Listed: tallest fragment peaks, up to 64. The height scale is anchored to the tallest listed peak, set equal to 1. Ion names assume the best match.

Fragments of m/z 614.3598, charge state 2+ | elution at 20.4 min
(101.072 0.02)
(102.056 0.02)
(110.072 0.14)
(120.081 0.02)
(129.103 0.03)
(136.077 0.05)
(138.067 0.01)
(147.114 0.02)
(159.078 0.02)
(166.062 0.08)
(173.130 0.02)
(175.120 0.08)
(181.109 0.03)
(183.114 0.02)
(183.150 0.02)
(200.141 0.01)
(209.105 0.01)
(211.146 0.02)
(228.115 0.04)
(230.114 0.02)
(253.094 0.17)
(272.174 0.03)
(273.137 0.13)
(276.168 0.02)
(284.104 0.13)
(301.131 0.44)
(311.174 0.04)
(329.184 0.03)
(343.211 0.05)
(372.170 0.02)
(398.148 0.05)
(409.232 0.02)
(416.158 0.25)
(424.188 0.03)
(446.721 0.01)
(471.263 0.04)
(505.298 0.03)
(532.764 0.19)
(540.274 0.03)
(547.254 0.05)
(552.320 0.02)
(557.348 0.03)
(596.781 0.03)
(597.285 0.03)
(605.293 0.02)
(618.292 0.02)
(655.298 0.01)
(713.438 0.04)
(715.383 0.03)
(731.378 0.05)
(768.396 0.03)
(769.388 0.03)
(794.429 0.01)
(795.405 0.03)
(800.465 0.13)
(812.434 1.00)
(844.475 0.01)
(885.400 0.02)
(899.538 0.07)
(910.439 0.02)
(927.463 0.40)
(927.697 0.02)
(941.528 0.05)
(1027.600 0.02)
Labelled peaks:
- 101.072: Q immonium
- 173.130: a2
- 175.120: y1
- 183.114: b2-H2O
- 276.168: y2
- 311.174: b3-H2O
- 329.184: b3
- 505.298: y10-H2O 2+
- 557.348: y5
- 713.438: y7
- 800.465: y8
- 899.538: y9
- 1027.600: y10
Assignment: VTQVSVGPAITR
Conf.: 90%
Not ruled out: none
Mods: none
Calculated mass: 1226.6983 Da
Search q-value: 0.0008
From protein: DNA segregation ATPase FtsK/SpoIIIE, S-DNA-T family (SAMN02745219_00374, A0A1M6BB59)
Observed mass: 1226.705 Da
Probably mixed in: YHDPYYLTR (2+, m/z 614.30): b2 301.131, b3 416.158, y4 552.320, y5 715.383, y6 812.434, y7 927.463

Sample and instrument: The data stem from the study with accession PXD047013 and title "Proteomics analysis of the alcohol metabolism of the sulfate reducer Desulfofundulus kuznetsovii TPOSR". Source species: Desulfofundulus sp. TPOSR. Conditions of this sample: strain: TPOSR (DSM 110707); genome: GCF_011393055.1; material: cells; treatment: lactate (20 mM) as electron donor; time: mid-exponential phase. The proteins underwent trypsin digestion. Peptides were fragmented with HCD and the spectra were recorded on Orbitrap Exploris 480.